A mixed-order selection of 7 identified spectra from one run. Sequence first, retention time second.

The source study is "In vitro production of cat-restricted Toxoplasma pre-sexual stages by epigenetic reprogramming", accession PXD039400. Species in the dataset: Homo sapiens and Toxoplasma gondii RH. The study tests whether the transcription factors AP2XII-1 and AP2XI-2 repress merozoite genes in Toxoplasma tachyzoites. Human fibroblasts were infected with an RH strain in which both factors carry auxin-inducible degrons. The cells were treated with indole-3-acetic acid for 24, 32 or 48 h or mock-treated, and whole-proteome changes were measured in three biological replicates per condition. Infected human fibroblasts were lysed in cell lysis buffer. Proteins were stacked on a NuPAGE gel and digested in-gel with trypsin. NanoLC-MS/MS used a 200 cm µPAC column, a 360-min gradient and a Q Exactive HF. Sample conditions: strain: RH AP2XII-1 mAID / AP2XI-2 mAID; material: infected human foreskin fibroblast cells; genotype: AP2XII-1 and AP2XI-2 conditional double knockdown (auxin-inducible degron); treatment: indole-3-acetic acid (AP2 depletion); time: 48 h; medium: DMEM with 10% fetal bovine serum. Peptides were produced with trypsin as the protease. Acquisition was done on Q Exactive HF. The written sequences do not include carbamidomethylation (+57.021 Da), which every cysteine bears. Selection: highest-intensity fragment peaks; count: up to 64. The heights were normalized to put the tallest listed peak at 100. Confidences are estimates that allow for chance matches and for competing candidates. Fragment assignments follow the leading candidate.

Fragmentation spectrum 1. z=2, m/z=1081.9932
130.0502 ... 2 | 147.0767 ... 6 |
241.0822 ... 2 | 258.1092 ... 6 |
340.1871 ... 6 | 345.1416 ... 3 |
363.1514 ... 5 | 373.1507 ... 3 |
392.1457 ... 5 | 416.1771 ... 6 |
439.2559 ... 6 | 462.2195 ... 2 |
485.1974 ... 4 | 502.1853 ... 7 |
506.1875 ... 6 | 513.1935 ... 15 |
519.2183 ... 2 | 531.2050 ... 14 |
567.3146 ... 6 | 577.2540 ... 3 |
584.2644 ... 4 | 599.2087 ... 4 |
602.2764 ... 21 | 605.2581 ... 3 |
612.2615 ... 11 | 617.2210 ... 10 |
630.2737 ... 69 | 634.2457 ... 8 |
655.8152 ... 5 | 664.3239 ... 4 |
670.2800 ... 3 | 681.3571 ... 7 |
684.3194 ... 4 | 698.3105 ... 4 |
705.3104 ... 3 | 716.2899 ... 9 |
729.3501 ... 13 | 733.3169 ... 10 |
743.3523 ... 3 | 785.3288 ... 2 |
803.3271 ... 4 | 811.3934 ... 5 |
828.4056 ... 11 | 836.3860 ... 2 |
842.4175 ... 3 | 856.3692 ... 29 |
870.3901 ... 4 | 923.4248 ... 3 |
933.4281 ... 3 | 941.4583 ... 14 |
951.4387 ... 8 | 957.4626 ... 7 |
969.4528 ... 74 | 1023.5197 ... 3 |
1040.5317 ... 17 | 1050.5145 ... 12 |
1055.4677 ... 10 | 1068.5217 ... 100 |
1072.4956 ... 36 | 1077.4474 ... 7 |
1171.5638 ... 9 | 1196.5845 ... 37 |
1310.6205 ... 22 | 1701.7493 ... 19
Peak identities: y1 = 147.0767; y3 = 363.1514; y4 = 462.2195; b4 = 416.1771; b5 = 531.2050; b6 = 630.2737; b8 = 856.3692; b9 = 969.4528; b10 = 1068.5217; b11 = 1196.5845; b12 = 1310.6205; b12++ = 655.8152; b13++ = 729.3501; b15 = 1701.7493; y1-NH3 = 130.0502; y2-H2O = 258.1092; y3-H2O = 345.1416; y9-H2O = 1077.4474; b5-H2O = 513.1935; b6-H2O = 612.2615; b9-H2O = 951.4387; b10-H2O = 1050.5145; a6 = 602.2764; a9 = 941.4583; a10 = 1040.5317; int PEL = 340.1871; int FED = 392.1457; int VPEL = 439.2559; int NFED = 506.1875; int QNFE = 519.2183; int PELVQ = 567.3146; int PELVQN = 681.3571
Likeliest peptide: KGDDDVPELVQNFEDVSEQ (confidence 0.99)
RT (min): 201.1

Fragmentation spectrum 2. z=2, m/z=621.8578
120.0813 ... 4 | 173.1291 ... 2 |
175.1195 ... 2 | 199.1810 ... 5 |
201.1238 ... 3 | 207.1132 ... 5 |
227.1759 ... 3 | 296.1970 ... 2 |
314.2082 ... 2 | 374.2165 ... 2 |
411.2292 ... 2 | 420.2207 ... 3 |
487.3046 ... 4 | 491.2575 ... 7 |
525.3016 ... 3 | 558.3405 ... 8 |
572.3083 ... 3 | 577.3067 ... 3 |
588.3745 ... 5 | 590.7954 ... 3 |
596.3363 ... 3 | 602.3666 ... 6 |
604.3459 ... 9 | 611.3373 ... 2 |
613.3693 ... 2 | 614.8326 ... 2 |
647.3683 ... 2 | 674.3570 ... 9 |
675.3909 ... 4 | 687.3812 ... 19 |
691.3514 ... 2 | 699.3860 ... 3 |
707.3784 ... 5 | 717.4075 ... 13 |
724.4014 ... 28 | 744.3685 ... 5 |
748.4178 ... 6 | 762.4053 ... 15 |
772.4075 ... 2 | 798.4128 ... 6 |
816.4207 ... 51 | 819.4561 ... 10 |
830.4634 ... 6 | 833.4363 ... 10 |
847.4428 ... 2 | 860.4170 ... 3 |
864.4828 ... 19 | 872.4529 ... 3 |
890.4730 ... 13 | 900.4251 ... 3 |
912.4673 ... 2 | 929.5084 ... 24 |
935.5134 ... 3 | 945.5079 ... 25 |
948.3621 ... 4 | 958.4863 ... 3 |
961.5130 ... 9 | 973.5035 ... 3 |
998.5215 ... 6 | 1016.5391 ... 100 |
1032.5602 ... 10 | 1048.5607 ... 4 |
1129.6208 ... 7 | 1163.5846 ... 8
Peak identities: y1 = 175.1195; y3 = 374.2165; y4 = 487.3046; y5 = 558.3405; y6 = 687.3812; y7 = 816.4207; y8 = 929.5084; y9 = 1016.5391; y10 = 1129.6208; b2 = 227.1759; b3 = 314.2082; y7-H2O = 798.4128; y9-H2O = 998.5215; b3-H2O = 296.1970; a2 = 199.1810; int LS-CO = 173.1291; int LS = 201.1238
Likeliest peptide: LLSIEEAIQAR (confidence 0.99)
RT (min): 147.5

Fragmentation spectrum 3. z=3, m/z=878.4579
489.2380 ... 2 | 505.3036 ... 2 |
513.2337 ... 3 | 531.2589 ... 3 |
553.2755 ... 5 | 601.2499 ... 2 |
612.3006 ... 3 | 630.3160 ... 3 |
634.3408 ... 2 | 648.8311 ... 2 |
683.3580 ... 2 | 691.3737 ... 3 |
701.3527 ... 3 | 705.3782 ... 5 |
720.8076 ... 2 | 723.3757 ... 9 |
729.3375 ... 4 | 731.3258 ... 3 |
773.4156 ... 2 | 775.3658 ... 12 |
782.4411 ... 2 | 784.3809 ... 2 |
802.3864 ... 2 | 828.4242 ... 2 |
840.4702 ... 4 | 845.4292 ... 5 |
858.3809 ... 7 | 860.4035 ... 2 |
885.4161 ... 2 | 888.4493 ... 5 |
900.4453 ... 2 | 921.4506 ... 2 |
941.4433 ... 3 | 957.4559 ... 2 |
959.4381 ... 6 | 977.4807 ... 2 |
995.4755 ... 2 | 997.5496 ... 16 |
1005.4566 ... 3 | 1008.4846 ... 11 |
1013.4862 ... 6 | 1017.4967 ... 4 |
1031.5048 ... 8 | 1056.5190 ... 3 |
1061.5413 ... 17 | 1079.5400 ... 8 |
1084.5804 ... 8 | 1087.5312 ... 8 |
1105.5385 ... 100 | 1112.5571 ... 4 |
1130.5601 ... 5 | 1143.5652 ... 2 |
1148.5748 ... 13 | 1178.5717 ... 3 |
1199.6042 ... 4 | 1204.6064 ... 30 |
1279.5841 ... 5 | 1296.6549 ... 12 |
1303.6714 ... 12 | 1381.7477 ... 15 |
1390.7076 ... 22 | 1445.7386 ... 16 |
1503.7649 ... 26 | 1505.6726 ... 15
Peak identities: y4 = 505.3036; y5 = 634.3408; y6 = 705.3782; y8 = 921.4506; y9 = 1008.4846; y10 = 1105.5385; y10++ = 553.2755; y11 = 1204.6064; y12 = 1303.6714; y13 = 1390.7076; y14 = 1503.7649; y25+++ = 845.4292; b7 = 630.3160; b8 = 701.3527; b9 = 802.3864; b11 = 1031.5048; b12 = 1130.5601; y10-H2O = 1087.5312; b6-H2O = 513.2337; b7-H2O = 612.3006; b9-H2O = 784.3809; b10-H2O = 885.4161; b11-H2O = 1013.4862; b12-H2O = 1112.5571; int PSTDAE = 601.2499
Likeliest peptide: VASGDTVATTQVLSVVPSTDAEKETK (confidence 0.99)
RT (min): 112.2

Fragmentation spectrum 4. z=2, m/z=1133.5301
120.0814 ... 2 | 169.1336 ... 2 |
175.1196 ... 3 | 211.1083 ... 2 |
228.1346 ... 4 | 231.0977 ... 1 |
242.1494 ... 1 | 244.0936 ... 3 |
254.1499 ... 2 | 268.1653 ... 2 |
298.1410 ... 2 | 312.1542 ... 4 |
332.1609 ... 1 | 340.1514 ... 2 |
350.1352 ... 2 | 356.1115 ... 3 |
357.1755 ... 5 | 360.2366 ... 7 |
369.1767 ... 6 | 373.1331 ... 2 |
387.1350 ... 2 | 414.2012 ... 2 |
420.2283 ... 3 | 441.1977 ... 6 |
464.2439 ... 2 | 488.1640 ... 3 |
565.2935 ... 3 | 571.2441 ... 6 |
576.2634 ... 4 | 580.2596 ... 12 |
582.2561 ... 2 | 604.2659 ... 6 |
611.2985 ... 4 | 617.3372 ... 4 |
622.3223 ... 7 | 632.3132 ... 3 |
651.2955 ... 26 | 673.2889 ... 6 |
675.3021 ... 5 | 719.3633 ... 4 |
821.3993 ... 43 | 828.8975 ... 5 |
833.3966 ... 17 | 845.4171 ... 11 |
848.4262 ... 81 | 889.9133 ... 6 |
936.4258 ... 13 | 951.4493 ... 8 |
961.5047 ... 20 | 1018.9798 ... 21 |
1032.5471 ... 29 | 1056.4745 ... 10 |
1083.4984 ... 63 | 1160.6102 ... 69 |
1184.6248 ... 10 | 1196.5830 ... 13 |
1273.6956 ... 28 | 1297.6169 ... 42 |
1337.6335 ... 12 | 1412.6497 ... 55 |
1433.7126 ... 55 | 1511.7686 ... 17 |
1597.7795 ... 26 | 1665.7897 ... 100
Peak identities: y3 = 420.2283; y4 = 580.2596; y5 = 651.2955; y7 = 821.3993; y8 = 936.4258; y9 = 1083.4984; y10 = 1196.5830; y11 = 1297.6169; y12 = 1412.6497; y15 = 1665.7897; y15++ = 833.3966; b2 = 228.1346; b3 = 357.1755; b2-NH3 = 211.1083; b3-NH3 = 340.1514; int GIA = 242.1494; int NE = 244.0936; int PGV = 254.1499; int DPGV = 369.1767; int NEE = 373.1331; int NEED = 488.1640; imm. F = 120.0814
Likeliest peptide: INEEDPGVDTLFDGIACCLK (confidence 0.99)
RT (min): 257.2

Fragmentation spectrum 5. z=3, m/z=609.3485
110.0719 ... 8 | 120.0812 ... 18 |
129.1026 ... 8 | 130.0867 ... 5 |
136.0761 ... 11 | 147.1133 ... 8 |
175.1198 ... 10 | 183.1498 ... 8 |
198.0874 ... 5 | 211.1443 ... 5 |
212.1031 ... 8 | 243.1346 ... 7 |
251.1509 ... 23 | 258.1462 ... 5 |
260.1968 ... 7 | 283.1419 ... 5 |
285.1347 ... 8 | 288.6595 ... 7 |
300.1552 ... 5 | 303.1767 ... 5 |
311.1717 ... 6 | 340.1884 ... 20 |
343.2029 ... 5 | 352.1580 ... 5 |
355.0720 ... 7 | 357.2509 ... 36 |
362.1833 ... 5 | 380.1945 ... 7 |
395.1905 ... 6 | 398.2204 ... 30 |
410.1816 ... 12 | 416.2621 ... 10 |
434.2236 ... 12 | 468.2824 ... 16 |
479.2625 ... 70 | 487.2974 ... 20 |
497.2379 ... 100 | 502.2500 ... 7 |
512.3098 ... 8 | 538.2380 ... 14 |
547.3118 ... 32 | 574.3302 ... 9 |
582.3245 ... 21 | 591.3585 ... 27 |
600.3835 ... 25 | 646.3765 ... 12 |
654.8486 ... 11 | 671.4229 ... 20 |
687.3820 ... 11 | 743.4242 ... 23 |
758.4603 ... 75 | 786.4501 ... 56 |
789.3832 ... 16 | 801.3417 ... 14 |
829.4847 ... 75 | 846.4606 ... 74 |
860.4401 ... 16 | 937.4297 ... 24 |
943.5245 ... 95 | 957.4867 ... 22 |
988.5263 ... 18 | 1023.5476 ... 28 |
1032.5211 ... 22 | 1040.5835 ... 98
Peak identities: y1 = 175.1198; y3 = 303.1767; y4 = 416.2621; y5 = 487.2974; y6 = 600.3835; y7 = 671.4229; y8 = 758.4603; y9 = 829.4847; y10 = 943.5245; y11 = 1040.5835; b2 = 251.1509; b3 = 380.1945; b4 = 479.2625; b5++ = 288.6595; b7 = 786.4501; y11-NH3 = 1023.5476; b3-H2O = 362.1833; int PL-CO = 183.1498; int PL = 211.1443; int PN = 212.1031; int LE = 243.1346; int PNA = 283.1419; imm. H = 110.0719
Likeliest peptide: HLEVPPLPNASALALGAR (confidence 0.99)
RT (min): 188.7

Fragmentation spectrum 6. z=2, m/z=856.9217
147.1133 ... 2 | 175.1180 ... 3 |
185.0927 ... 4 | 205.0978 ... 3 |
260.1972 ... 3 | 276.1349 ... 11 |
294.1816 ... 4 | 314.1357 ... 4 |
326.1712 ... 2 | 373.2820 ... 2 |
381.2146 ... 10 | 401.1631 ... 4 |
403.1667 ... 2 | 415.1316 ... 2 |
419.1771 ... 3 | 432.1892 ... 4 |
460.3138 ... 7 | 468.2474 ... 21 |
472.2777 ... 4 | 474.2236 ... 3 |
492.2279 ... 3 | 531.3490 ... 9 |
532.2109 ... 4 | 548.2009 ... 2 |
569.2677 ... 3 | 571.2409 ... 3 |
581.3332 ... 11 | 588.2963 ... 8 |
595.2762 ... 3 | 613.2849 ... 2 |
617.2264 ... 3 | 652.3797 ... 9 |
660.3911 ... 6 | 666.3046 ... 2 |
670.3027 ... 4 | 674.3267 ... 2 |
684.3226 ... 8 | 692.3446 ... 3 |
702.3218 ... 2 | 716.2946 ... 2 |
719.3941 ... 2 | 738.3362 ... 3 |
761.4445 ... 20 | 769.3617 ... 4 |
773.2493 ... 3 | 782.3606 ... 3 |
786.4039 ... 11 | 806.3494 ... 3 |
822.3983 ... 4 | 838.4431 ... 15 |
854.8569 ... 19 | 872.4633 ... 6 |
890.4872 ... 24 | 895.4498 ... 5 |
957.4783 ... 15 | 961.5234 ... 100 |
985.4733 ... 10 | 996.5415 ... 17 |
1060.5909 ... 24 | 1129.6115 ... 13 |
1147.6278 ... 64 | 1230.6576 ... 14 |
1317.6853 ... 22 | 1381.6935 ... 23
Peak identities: y1 = 147.1133; y2 = 260.1972; y3 = 373.2820; y4 = 460.3138; y5 = 531.3490; y6 = 660.3911; y7 = 761.4445; y8 = 890.4872; y9 = 961.5234; y10 = 1060.5909; y11 = 1147.6278; y13 = 1381.6935; b4 = 419.1771; y11-H2O = 1129.6115; y12-CH4SO = 1230.6576; y13-CH4SO = 1317.6853; b2-H2O = 185.0927; b3-H2O = 314.1357; b4-H2O = 401.1631; b5-H2O = 548.2009
Likeliest peptide: TTESM[Oxidation]SVAETEASILK (confidence 0.99)
RT (min): 98.6

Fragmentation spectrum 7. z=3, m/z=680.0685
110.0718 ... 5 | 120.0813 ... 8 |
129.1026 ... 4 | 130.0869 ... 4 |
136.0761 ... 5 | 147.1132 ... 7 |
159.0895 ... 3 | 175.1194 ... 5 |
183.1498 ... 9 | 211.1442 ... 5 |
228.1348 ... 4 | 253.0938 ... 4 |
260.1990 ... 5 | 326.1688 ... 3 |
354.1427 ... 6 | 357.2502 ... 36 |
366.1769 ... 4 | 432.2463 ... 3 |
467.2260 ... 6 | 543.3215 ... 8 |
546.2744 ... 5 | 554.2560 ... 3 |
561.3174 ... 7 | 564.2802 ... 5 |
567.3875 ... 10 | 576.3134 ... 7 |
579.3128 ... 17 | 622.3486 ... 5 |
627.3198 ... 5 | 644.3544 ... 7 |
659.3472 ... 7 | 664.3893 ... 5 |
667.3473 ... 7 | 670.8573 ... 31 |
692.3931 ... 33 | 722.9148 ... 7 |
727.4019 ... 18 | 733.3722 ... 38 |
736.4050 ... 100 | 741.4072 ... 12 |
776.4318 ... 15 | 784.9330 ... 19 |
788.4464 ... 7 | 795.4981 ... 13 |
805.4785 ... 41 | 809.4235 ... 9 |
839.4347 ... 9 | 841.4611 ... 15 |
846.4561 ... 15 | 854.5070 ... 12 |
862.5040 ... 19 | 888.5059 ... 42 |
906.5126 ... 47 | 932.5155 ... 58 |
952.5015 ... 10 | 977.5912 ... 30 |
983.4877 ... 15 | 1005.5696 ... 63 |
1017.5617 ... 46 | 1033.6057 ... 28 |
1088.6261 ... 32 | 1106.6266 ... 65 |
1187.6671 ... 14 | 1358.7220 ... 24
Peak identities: y1 = 147.1132; y2 = 260.1990; y3 = 357.2502; y5 = 567.3875; y7 = 795.4981; y9 = 1033.6057; b4 = 579.3128; b5 = 692.3931; b6 = 805.4785; b7 = 906.5126; b8 = 1005.5696; b9 = 1106.6266; b10++ = 622.3486; b11 = 1358.7220; b12++ = 736.4050; b13++ = 784.9330; b14++ = 841.4611; y1-H2O = 129.1026; y1-NH3 = 130.0869; b6-NH3 = 788.4464; b7-H2O = 888.5059; b9-H2O = 1088.6261; b11-H2O++ = 670.8573; b12-H2O++ = 727.4019; b13-NH3++ = 776.4318; a5 = 664.3893; a8 = 977.5912; int LP-CO = 183.1498; int LP = 211.1442; int HD = 253.0938; int DLP = 326.1688; int THD = 354.1427; int HDL = 366.1769; int THDL = 467.2260; imm. H = 110.0718; imm. F = 120.0813
Likeliest peptide: QRFFLLTVTHDLPIPLK (confidence 0.99)
RT (min): 282.3